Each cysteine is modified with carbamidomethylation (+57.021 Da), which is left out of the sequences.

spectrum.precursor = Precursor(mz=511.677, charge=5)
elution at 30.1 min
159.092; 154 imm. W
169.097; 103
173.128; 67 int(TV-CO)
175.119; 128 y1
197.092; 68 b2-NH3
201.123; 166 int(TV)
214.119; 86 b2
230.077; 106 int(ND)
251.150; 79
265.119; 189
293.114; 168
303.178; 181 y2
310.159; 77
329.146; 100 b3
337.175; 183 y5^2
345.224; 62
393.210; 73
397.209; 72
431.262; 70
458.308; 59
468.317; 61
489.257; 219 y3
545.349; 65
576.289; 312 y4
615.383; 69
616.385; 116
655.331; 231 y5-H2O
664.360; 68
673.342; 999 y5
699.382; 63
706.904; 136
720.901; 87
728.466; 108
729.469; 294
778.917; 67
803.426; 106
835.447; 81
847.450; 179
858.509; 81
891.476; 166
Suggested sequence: VNDLTVDHSRIKVQYLPSWQR, 0.90
Modified residues: none; Formula: C114H180N34O33; Calculated monoisotopic mass: 2553.3452 Da; Explained intensity: 53%; Cleavages seen: 7 of 20; Order not shown by the fragments: V1-N2, L4-L16

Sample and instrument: Species sampled: Drosophila melanogaster. Conditions of this sample: material: ovary; genotype: transgenic Zucchini-TurboID; treatment: bait: Zucchini-TurboID; extract: streptavidin-enriched biotinylated peptides. Cleavage enzyme: trypsin. MS/MS on Orbitrap Eclipse, fragmentation by HCD.